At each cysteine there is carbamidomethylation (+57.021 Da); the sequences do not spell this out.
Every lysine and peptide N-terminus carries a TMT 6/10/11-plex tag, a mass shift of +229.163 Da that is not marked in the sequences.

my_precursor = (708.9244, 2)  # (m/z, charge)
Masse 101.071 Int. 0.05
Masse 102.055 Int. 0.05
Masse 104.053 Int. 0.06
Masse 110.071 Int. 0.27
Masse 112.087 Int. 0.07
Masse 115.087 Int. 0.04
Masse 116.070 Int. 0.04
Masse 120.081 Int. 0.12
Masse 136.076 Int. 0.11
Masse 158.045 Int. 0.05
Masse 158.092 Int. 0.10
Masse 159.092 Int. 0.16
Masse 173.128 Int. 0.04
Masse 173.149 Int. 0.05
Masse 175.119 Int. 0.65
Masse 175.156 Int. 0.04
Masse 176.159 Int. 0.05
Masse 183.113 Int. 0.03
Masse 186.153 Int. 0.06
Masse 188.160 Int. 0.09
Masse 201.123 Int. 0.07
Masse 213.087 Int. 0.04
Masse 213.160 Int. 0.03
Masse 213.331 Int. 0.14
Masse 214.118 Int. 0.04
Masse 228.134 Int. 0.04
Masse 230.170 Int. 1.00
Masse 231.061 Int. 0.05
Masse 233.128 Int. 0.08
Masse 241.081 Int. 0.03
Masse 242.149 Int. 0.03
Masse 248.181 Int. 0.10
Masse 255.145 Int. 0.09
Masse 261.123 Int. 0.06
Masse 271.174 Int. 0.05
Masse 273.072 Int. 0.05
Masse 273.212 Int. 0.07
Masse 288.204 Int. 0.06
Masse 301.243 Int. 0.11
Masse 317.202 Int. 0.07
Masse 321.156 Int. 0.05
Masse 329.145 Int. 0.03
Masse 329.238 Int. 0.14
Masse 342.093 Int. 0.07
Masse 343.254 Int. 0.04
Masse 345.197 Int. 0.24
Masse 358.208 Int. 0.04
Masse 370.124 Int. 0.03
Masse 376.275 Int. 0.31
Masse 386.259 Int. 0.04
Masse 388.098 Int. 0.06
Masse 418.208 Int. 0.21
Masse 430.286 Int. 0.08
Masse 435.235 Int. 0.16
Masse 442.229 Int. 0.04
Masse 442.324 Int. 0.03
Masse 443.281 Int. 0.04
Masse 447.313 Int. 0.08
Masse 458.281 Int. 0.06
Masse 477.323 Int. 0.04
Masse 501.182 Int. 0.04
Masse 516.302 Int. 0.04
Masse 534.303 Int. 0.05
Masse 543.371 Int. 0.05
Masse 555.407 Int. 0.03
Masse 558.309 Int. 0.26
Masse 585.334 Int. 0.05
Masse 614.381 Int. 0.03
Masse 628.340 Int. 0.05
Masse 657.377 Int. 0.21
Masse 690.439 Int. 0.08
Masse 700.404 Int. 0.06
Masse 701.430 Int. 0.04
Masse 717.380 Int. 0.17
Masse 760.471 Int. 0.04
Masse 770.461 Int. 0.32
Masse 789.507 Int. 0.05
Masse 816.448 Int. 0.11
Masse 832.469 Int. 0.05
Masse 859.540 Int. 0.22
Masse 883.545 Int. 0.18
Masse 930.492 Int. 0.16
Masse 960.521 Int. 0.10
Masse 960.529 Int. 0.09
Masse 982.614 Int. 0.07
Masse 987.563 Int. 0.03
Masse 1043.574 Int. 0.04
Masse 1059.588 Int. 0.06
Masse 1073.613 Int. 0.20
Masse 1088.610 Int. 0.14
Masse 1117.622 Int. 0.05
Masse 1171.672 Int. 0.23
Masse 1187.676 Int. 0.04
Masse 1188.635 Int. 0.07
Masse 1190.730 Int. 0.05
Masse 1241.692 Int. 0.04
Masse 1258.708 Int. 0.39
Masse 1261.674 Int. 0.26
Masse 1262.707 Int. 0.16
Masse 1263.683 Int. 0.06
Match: VNDVLIVPYR
Posterior probability: 0.99
Next best: n/a
Formula: C63[13C]4H110N15[15N]O17
Explained intensity: 41%
Bonds covered: 8 of 9
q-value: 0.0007
Organism: Homo sapiens
Order not shown by the fragments: P8-Y9
Peaks accounted for: 112.087 is R-NH3 immonium, 136.076 is Y immonium, 158.092 is y1-NH3, 175.119 is y1, 230.170 is whole tag, 301.243 is a1, 321.156 is y2-NH3, 329.145 is internal NDV, 329.238 is b1, 418.208 is y3-NH3, 435.235 is y3, 442.229 is internal NDVL, 443.281 is b2, 534.303 is y4, 558.309 is b3, 657.377 is b4, 700.404 is parent-NH3(2+), 760.471 is y6, 770.461 is b5, 859.540 is y7, 883.545 is b6, 982.614 is b7, 1088.610 is y9

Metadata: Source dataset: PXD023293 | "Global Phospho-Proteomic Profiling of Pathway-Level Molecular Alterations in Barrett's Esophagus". Sample: Homo sapiens. The sample: material: esophageal biopsy; multiplexed: Barrett's esophagus, paired adjacent normal and non-Barrett's control biopsies. The proteins underwent trypsin digestion. Mass spectrometer: Q Exactive HF-X. Note that fragments of known charge are reported as if singly charged.